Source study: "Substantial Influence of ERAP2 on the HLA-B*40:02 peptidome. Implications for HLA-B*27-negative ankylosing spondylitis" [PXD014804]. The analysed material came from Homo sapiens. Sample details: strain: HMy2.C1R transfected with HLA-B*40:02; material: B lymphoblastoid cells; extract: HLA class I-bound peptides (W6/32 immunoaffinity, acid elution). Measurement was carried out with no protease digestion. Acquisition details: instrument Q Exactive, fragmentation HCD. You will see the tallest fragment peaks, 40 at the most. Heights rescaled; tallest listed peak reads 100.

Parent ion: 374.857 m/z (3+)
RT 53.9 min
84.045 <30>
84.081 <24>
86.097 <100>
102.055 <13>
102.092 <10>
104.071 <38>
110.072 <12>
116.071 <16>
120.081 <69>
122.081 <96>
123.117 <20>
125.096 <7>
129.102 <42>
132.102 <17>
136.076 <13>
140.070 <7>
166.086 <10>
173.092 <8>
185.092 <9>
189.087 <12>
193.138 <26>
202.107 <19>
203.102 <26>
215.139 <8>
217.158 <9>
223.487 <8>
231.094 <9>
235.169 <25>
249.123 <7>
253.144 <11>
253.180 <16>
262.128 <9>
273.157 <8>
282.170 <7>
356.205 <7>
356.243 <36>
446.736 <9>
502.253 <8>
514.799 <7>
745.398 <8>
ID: TEFSKLHNF - 90%
PTMs: none; Calculated mass: 1121.5506 Da; Intensity explained: 39%; Backbone bonds with an ion: 3 of 8; Protein: E3 ubiquitin-protein ligase TRIM4 (TRIM4, Q9C037); Protein positions: 201-209; Taxon: Homo sapiens; Neutral mass: 1121.549 Da
Annotation: 84.045 -> Imm-E-H2O | 84.081 -> Imm-K-NH3 | 86.097 -> Imm-L/I | 102.055 -> Imm-E | 110.072 -> Imm-H | 120.081 -> Imm-F | 166.086 -> y1 | 203.102 -> a2 | 231.094 -> b2 | 446.736 -> y7++ | 502.253 -> y8-H2O++ | 745.398 -> y6